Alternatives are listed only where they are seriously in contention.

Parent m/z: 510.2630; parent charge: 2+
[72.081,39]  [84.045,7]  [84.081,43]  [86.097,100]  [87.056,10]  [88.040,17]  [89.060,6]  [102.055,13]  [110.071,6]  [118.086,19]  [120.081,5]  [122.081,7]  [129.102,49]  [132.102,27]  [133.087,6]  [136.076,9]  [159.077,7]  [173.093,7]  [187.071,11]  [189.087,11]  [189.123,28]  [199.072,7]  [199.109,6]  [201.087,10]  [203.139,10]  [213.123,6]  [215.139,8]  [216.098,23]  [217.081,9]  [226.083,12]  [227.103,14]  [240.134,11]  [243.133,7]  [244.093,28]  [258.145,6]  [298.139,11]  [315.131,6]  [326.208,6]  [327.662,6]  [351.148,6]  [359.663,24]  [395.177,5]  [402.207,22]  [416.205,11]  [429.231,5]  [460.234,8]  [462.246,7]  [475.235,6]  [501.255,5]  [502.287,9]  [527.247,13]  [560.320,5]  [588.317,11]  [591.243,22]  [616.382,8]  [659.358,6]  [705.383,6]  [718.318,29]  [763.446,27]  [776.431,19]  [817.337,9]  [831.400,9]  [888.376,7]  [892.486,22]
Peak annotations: 118.086 is y1, 189.123 is y2, 776.431 is y7, 244.093 is b2, 315.131 is b3, 718.318 is b6, 359.663 is b6²⁺, 831.400 is b7, 416.205 is b7²⁺, 226.083 is b2-H2O, 351.148 is b6-NH3²⁺, 87.056 is a1, 216.098 is a2, 501.255 is precursor-H2O²⁺, 173.093 is internal EA-CO, 201.087 is internal EA, 475.235 is internal AKQM(ox), 72.081 is Imm-V, 84.045 is Imm-E-H2O, 84.081 is Imm-K-NH3, 86.097 is Imm-L/I, 102.055 is Imm-E
Likeliest peptide: NEAKQM(ox)IAV (very high, 99%)
Formula: C42H74N12O15S
Precursor error: -0.3 ppm
Bond coverage: 5 of 8
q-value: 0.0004
Organism: Homo sapiens
Order not fixed by the main ion series: N1-E2, K4-M6

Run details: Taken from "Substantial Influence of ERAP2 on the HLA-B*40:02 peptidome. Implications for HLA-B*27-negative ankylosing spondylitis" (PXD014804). The sample is from Homo sapiens. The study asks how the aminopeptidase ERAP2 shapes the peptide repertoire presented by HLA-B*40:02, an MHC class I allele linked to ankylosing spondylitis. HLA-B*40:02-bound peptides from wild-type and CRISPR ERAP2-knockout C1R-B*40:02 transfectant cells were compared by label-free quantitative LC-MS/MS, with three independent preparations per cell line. The sample: strain: HMy2.C1R transfected with HLA-B*40:02; material: B lymphoblastoid cells; extract: HLA class I-bound peptides (W6/32 immunoaffinity, acid elution). No enzymatic digestion preceded the measurement of these peptides. Tandem mass spectra were obtained on Q Exactive by means of HCD fragmentation.